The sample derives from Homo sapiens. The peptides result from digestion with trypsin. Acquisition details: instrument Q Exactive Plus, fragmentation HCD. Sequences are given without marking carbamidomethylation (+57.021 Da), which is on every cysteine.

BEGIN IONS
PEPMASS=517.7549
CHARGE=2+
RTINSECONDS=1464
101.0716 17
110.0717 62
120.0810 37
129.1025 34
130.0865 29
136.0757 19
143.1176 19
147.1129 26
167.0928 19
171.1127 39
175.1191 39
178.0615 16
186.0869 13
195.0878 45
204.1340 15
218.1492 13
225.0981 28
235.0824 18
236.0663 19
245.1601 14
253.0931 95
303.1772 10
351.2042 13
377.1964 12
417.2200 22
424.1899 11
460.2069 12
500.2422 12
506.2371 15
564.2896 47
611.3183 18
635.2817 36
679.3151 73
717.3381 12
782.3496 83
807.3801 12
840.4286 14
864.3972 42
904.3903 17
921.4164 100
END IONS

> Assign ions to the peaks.
* 101.0716 = imm(Q)
* 120.0810 = imm(F)
* 143.1176 = a2
* 171.1127 = b2
* 175.1191 = y1
* 303.1772 = y2
* 417.2200 = y3
* 424.1899 = y7-NH3++
* 564.2896 = y4
* 679.3151 = y5
* 807.3801 = y6
* 864.3972 = y7
* 904.3903 = y8-NH3
* 921.4164 = y8

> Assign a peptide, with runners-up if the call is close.
1) LGGQDFNQR (confidence 0.99)